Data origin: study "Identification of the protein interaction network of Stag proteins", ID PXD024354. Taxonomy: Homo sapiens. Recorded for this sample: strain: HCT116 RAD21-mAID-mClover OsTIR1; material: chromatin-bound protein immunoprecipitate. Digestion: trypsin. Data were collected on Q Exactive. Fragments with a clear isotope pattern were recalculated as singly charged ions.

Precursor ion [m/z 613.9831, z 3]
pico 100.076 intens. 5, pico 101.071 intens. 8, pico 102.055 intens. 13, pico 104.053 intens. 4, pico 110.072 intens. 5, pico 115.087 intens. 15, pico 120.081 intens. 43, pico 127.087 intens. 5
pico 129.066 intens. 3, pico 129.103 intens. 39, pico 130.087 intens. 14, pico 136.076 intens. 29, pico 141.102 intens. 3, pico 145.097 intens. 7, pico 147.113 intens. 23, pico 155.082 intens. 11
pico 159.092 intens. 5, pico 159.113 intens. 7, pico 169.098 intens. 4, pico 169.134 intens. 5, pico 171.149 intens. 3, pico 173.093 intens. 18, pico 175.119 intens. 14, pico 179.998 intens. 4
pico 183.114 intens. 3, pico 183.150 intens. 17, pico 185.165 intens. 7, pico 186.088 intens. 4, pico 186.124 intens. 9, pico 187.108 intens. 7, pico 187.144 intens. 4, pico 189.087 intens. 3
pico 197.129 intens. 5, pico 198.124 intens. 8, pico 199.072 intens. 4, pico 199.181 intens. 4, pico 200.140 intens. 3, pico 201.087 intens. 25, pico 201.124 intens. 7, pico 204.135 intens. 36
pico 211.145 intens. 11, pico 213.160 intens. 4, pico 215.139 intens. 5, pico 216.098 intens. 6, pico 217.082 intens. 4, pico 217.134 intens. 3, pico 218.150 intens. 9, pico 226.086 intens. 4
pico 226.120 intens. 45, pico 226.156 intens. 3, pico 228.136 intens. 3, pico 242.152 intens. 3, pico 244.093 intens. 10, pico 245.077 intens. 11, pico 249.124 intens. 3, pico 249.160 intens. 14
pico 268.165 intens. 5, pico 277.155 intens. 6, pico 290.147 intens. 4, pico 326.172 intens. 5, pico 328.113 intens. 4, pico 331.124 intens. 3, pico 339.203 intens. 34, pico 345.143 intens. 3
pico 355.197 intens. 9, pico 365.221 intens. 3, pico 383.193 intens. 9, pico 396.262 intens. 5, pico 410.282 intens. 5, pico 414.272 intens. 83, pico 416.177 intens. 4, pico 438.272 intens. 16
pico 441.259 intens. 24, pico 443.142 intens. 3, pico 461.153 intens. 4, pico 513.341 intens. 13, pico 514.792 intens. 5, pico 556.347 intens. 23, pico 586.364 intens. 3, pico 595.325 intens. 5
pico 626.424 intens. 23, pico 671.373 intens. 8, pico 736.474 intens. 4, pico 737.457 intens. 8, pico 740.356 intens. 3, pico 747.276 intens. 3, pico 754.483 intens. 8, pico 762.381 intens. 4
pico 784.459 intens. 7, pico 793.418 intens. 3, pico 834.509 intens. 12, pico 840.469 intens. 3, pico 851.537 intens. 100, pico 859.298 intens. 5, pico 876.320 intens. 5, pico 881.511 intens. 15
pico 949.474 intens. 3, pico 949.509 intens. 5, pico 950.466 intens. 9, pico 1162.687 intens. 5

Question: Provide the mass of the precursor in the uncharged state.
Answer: Mass (neutral) 1838.927 Da, computed as (m/z − 1.00728) × 3.

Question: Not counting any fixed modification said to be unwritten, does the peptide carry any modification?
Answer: None.

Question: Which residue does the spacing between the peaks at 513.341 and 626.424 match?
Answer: Measured gap 113.083 versus residue mass 113.084: a match to leucine or isoleucine (L/I).

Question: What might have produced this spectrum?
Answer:
1. ATNESEDEIPQLVPIGK - 0.99

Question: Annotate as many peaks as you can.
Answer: [(101.071, "imm(Q)"), (102.055, "imm(E)"), (129.103, "y1-H2O"), (130.087, "y1-NH3"), (145.097, "a2"), (147.113, "y1"), (155.082, "b2-H2O"), (159.113, "y3^2"), (173.093, "b2"), (186.124, "y2-H2O"), (187.108, "y2-NH3"), (204.135, "y2"), (268.165, "int. PIG"), (331.124, "int. NES"), (339.203, "int. IPQ"), (345.143, "int. TNE"), (396.262, "y4-H2O"), (414.272, "y4"), (416.177, "b4"), (438.272, "int. PQLV"), (461.153, "int. ESED"), (513.341, "y5"), (626.424, "y6"), (737.457, "y7-NH3"), (747.276, "b7"), (754.483, "y7"), (834.509, "y8-NH3"), (851.537, "y8"), (859.298, "b8-NH3"), (876.320, "b8")]